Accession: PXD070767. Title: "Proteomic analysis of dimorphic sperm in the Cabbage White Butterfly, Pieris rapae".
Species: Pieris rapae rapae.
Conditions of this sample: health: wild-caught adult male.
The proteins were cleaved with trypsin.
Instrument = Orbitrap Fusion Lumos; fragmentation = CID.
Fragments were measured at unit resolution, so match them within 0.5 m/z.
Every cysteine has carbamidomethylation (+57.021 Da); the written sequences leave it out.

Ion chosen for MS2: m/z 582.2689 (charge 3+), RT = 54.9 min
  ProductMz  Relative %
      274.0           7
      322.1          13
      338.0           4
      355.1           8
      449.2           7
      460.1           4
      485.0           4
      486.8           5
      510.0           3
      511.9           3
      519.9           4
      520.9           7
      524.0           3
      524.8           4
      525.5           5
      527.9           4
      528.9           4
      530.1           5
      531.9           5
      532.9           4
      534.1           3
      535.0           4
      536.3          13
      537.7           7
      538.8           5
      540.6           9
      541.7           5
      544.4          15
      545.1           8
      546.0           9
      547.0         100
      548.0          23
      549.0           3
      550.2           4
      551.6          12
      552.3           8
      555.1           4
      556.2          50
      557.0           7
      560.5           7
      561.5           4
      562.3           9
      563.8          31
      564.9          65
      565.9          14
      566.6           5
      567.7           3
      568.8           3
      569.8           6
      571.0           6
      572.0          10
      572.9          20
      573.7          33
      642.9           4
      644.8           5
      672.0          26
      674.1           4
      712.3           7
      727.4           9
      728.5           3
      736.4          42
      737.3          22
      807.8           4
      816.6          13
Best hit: ICEGLTPDSTHPDFR, 0.99
PTMs: only the fixed ones | Elemental formula: C74H113N21O26S | Matched intensity: 17% | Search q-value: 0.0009
Identified fragments: b(2) = 274.0; y(2) = 322.1; b(4) = 460.1; y(9)++ = 536.3; y(12)++ = 672.0; y(13)-H2O++ = 727.4; y(13)++ = 736.4; y(14)++ = 816.6